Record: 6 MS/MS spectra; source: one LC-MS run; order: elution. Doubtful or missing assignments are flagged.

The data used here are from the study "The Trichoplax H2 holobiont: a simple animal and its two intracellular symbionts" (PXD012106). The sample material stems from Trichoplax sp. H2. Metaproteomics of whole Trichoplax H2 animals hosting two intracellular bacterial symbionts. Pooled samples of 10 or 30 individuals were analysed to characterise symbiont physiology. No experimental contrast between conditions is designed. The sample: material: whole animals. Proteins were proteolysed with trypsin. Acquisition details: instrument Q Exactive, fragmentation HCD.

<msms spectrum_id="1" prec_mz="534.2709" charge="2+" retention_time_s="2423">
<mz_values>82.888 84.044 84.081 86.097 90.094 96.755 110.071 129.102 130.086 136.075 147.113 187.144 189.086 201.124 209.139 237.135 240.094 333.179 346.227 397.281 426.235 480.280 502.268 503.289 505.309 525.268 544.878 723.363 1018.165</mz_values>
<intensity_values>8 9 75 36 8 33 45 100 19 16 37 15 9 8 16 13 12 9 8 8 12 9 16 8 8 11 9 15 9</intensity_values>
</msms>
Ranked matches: no reliable match

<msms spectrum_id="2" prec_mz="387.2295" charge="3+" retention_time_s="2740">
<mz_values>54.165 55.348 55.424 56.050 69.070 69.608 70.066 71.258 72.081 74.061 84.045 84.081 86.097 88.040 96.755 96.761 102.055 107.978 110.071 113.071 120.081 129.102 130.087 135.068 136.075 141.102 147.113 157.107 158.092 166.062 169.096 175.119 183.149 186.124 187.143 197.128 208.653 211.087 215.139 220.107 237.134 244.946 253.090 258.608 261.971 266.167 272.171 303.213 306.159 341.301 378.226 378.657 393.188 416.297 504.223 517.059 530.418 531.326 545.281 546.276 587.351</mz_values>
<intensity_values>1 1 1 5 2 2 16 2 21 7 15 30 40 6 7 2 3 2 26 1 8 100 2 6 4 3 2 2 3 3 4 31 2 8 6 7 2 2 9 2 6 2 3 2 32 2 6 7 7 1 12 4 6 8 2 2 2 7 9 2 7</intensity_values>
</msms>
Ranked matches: no confident match

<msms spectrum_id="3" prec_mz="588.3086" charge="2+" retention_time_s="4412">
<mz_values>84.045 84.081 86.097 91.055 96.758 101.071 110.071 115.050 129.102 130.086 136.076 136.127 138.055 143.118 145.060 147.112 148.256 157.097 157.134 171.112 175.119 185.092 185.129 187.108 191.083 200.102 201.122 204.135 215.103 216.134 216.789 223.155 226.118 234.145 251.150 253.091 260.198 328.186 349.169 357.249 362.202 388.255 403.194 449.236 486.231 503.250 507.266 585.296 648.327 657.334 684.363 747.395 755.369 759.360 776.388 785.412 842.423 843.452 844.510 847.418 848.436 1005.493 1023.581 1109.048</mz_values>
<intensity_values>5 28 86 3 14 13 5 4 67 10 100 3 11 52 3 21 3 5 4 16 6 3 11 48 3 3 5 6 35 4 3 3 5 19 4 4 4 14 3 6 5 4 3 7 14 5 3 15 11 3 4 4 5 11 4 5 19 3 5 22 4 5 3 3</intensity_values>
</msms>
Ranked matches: no reliable match

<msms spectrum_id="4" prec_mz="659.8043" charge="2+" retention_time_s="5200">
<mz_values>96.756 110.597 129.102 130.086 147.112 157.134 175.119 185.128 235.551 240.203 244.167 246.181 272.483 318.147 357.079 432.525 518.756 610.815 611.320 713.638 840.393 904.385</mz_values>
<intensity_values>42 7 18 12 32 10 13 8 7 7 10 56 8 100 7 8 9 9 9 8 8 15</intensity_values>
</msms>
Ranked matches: unknown

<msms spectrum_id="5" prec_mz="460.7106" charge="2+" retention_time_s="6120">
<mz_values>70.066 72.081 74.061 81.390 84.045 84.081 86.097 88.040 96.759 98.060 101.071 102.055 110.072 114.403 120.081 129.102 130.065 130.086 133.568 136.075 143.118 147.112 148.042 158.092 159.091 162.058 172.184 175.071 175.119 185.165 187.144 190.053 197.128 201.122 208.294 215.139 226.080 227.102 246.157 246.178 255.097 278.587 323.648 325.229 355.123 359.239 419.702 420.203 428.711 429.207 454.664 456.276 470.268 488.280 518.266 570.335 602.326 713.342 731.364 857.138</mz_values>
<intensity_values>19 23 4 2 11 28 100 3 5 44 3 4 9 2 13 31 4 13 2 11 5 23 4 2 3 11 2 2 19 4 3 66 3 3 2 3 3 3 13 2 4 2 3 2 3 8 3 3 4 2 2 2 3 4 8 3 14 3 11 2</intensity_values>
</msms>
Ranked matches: unassigned

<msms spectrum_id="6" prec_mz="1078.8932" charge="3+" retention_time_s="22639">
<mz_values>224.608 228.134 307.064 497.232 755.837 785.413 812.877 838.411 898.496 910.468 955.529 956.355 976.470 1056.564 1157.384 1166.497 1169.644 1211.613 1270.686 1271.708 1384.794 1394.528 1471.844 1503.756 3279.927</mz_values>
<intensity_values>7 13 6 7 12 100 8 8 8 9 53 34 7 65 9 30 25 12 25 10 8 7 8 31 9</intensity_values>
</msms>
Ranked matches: none found